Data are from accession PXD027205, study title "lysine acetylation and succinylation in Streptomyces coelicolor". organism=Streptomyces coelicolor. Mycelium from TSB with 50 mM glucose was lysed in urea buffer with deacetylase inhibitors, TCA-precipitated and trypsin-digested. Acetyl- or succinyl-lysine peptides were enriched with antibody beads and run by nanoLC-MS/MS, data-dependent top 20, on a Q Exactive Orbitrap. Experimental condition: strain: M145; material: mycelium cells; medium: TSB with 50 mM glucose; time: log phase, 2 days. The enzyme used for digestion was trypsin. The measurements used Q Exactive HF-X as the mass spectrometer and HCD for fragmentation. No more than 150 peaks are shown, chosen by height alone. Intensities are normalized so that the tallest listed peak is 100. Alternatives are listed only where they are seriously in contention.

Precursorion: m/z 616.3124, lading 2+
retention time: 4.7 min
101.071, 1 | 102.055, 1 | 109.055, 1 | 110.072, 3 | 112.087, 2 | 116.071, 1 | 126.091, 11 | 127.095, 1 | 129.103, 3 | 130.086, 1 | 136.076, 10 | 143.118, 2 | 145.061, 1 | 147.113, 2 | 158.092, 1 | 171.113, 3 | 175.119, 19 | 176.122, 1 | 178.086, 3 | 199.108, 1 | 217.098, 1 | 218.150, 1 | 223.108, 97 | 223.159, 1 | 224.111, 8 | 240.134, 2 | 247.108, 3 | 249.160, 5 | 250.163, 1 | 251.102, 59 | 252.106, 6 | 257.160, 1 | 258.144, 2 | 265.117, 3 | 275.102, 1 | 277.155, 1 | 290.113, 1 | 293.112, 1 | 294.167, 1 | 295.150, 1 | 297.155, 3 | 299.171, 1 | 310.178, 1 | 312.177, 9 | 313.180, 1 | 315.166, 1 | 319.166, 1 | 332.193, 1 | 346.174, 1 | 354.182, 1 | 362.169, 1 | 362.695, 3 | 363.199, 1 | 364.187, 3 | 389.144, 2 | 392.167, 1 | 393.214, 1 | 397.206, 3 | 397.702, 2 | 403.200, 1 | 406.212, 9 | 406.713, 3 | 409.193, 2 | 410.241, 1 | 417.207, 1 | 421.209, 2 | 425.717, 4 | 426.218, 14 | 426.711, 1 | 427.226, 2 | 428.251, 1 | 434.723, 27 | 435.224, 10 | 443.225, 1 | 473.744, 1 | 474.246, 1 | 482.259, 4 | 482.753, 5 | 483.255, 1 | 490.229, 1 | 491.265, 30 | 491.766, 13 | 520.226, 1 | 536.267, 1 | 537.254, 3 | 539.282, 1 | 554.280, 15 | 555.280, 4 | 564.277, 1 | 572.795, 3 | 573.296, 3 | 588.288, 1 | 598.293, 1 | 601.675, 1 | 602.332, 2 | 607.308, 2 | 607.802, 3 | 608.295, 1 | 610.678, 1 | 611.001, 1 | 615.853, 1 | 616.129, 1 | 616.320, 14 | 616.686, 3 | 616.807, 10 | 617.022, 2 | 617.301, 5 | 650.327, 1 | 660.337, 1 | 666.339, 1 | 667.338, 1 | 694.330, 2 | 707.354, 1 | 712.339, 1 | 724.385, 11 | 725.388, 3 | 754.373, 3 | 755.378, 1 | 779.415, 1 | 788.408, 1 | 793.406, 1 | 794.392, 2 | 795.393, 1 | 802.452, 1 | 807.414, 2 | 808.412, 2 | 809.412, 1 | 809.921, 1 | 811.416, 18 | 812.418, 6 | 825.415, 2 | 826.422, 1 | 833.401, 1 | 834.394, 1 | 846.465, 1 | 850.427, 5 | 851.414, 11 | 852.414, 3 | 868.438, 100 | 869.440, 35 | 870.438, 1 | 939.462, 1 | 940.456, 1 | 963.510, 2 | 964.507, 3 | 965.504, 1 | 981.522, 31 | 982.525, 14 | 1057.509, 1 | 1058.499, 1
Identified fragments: y7 (868.438), a2 (223.108), b2 (251.102), y7 isotope (869.440), y8 (981.522), y8++ (491.265), y7++ (434.723), y1 (175.119), y6 (811.416), y4 (554.280), y8 isotope (982.525), y3 (426.218), y8++ isotope (491.766), immonium K(ac)-NH3 (126.091), y5 (724.385), y7-NH3 (851.414), y7++ isotope (435.224), immonium Y (136.076), y2 (312.177), y6++ (406.212), a2 isotope (224.111), y6 isotope (812.418), b2 isotope (252.106), y8-NH3++ (482.753), y7-H2O (850.427), YI-CO internal (249.160), y7-H2O++ (425.717), y4 isotope (555.280), y8-H2O++ (482.259), immonium H (110.072), y7-NH3 isotope (852.414), IG internal (171.113), y5++ (362.695), b3 (364.187), y9++ (572.795), y5 isotope (725.388), GSK(ac)-H2O internal (297.155), y6++ isotope (406.713), y9++ isotope (573.296), y6-H2O++ (397.206), parent-NH3++ (607.802), y4-NH3 (537.254), y6-NH3 (794.392), SK(ac) internal (258.144), y3-NH3 (409.193), b4 (421.209), parent-H2O++ (607.308), immonium K(ac) (143.118), y6-NH3++ (397.702), SK(ac)-H2O internal (240.134), y8-H2O (963.510), immonium R-NH3 (112.087), b3-H2O (346.174), y8-NH3++ isotope (483.255), YI internal (277.155), GSK(ac) internal (315.166), y5++ isotope (363.199), y1-NH3 (158.092), y5-NH3 (707.354), K(ac)Q internal (299.171), y7 2nd isotope (870.438), y2-NH3 (295.150), y4-H2O (536.267), y6-H2O (793.406), b4-H2O (403.200), y2 isotope (313.180), GSK(ac)Q internal (443.225), immonium K(ac)-NH3 isotope (127.095), immonium Q (101.071), y1 isotope (176.122), y6-NH3 isotope (795.393), b5-H2O (490.229), YI-CO internal isotope (250.163), y2-H2O (294.167), GS internal (145.061), b9 (1057.509), y5-NH3++ (354.182), a4 (393.214), b6-H2O (660.337), IGSK(ac) internal (428.251)
Hits: {"SYIGSK(ac)QNHR": 0.99}
PTMs: acetylation on K6; Chemical formula: C52H82N18O17; Calculated mass: 1230.6105 Da; Intensity explained: 86%; Backbone bonds with an ion: 9 of 9; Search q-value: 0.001; Protein match: Large ribosomal subunit protein uL30 (rpmD, P46789); Location: 11-20; Taxon: Streptomyces coelicolor; Residues whose order the peaks leave open: none